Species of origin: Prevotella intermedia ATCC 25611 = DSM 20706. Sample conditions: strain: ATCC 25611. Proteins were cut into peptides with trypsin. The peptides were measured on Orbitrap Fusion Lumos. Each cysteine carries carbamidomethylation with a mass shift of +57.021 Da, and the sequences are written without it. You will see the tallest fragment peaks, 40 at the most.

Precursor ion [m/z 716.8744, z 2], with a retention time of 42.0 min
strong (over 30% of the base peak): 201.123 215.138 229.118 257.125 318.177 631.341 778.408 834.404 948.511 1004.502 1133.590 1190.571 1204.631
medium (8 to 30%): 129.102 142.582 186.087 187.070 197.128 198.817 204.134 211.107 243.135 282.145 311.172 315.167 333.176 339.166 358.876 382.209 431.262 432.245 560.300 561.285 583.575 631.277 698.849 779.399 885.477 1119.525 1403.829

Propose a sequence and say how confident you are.
EVAGQGIFAEINGK (very strong)

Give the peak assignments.
y1-H2O	129.10
int(GQ)	186.09
a2	201.12
y2	204.13
b2-H2O	211.11
int(EI-CO)	215.14
b2	229.12
int(EI)	243.14
int(AGQ)	257.13
b3-H2O	282.15
y3	318.18
b4-H2O	339.17
y4	431.26
y5	560.30
y6	631.34
y7	778.41
y9	948.51
y11	1133.59
y12	1204.63

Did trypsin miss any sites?
No missed sites.